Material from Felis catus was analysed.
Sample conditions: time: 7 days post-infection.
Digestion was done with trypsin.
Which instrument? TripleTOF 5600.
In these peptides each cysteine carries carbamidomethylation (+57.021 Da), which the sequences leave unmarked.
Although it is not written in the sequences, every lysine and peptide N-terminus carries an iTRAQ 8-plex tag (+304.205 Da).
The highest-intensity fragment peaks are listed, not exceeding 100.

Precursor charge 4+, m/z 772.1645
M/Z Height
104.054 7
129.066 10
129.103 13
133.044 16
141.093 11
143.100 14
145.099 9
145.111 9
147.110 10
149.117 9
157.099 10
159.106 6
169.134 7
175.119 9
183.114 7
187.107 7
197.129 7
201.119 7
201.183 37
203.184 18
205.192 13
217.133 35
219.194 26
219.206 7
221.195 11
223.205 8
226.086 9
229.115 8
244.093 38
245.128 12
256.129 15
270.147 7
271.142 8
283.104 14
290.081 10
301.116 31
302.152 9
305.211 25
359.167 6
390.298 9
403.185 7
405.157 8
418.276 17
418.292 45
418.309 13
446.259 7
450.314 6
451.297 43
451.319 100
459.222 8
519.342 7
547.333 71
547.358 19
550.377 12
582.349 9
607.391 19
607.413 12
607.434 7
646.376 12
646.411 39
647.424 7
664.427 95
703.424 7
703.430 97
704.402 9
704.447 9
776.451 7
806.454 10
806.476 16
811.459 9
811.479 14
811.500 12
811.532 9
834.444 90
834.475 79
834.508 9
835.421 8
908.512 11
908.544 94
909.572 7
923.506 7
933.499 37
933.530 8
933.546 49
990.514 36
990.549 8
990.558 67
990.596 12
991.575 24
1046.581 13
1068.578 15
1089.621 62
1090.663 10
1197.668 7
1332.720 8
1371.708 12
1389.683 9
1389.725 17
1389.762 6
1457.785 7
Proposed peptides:
- LEVGMVGVNEGLISSVECPFGGVK, probability 99%
PTMs: only the fixed ones; Mass error: -5.2 ppm; Share of listed intensity explained: 63%; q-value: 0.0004; Organism: Felis catus; Residues whose order the peaks leave open: N9-E10, L12-E17
Explained peaks: {"Imm-M": 104.054, "int(VG-CO)": 129.103, "Imm-C(cam)": 133.044, "int(VG)": 157.099, "int(SV)": 187.107, "int(PF-CO)": 217.133, "int(NE)": 244.093, "int(PF)": 245.128, "int(GVN)": 271.142, "int(NEG-H2O)": 283.104, "int(EC)": 290.081, "int(NEG)": 301.116, "int(PFG)": 302.152, "whole tag": 305.211, "a1": 390.298, "int(SSVE)": 403.185, "int(CPF)": 405.157, "b1": 418.292, "y6-NH3++": 446.259, "y1": 451.319, "a2": 519.342, "b2": 547.333, "y2": 550.377, "y3": 607.413, "b3": 646.411, "y4": 664.427, "b4": 703.430, "a5": 806.476, "y5": 811.500, "b5": 834.475, "y6": 908.544, "y15-NH3++": 933.499, "b6": 933.546, "y16-NH3++": 990.514, "b7": 990.558, "y7": 1068.578, "b8": 1089.621, "b10": 1332.720, "b11-H2O": 1371.708, "b11": 1389.725}